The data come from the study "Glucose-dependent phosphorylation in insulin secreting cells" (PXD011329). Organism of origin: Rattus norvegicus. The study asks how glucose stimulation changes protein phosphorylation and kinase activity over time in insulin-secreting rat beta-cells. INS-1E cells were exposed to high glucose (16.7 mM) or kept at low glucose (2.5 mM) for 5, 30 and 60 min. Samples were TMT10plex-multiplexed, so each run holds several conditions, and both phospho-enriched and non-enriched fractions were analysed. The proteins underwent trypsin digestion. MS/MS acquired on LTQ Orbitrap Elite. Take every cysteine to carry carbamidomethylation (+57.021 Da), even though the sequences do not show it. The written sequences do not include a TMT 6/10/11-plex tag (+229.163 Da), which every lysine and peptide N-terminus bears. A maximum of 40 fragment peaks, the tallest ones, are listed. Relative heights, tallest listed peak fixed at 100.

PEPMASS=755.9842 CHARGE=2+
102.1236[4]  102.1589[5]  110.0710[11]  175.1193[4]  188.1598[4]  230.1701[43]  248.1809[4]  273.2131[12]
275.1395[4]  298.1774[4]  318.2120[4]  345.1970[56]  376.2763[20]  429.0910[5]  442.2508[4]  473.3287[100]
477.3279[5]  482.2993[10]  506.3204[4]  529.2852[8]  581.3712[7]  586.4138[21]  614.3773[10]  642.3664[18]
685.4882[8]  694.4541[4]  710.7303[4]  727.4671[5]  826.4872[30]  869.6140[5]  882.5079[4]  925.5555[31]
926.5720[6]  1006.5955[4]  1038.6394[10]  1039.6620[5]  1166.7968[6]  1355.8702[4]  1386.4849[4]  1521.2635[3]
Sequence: DPSLLAVIPK - near certain
Mods: only the fixed ones; Molecular formula: C65[13C]8H125N13[15N]2O18; Theoretical neutral mass: 1509.9536 Da; Error: +0.2 ppm; Explained intensity: 73%; Bond coverage: 8 of 9; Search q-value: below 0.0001; Residues the ladder does not order: L5-A6
Peak labels:
102.1236[4](none)  102.1589[5](none)  110.0710[11](none)  175.1193[4](none)  188.1598[4](none)  230.1701[43](tag ion)  248.1809[4](none)  273.2131[12](none)
275.1395[4](none)  298.1774[4](int(PSL))  318.2120[4](none)  345.1970[56](b1)  376.2763[20](y1)  429.0910[5](none)  442.2508[4](b2)  473.3287[100](y2)
477.3279[5](none)  482.2993[10](int(PSLLA))  506.3204[4](none)  529.2852[8](b3)  581.3712[7](none)  586.4138[21](y3)  614.3773[10](none)  642.3664[18](b4)
685.4882[8](y4)  694.4541[4](none)  710.7303[4](none)  727.4671[5](none)  826.4872[30](b6)  869.6140[5](none)  882.5079[4](none)  925.5555[31](b7)
926.5720[6](none)  1006.5955[4](none)  1038.6394[10](b8)  1039.6620[5](none)  1166.7968[6](none)  1355.8702[4](none)  1386.4849[4](none)  1521.2635[3](none)